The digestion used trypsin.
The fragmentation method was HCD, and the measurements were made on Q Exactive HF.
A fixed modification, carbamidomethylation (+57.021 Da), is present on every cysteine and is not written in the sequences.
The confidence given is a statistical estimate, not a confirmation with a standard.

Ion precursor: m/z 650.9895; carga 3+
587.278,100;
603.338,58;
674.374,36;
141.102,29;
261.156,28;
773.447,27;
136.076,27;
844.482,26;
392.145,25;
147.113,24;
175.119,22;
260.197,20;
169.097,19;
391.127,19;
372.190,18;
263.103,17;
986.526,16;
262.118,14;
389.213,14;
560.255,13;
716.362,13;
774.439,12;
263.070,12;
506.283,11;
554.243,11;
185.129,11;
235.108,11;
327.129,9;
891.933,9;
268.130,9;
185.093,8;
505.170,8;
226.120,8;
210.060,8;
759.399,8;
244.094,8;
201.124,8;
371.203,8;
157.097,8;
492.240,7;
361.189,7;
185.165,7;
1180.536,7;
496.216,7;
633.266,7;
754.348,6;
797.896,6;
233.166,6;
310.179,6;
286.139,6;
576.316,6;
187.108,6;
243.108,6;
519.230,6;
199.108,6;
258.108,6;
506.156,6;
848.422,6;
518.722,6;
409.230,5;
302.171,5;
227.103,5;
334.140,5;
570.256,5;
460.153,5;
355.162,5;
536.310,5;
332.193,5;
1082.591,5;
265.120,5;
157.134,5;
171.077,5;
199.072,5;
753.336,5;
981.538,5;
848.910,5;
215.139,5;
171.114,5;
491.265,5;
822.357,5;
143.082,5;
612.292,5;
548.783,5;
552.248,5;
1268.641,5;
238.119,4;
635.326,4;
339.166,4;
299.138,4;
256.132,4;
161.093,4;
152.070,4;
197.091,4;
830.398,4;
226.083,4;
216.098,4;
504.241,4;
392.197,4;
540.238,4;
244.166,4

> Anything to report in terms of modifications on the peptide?
Modifications to report: none.

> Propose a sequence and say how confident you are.
1. APSTYYGETHAVAPPPHR | 99%

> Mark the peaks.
{"y1": 175.12, "y3": 409.23, "y4": 506.28, "y5": 603.34, "y5²⁺": 302.17, "y6": 674.37, "y7": 773.45, "y8": 844.48, "y9": 981.54, "y9²⁺": 491.27, "y10": 1082.59, "y12": 1268.64, "y13²⁺": 716.36, "y14²⁺": 797.90, "y15²⁺": 848.42, "y16²⁺": 891.93, "b2": 169.10, "b3": 256.13, "b10²⁺": 554.24, "b3-H2O": 238.12, "b4-H2O": 339.17, "a2": 141.10, "internal-PST-H2O": 268.13, "internal-PST": 286.14, "imm(Y)": 136.08}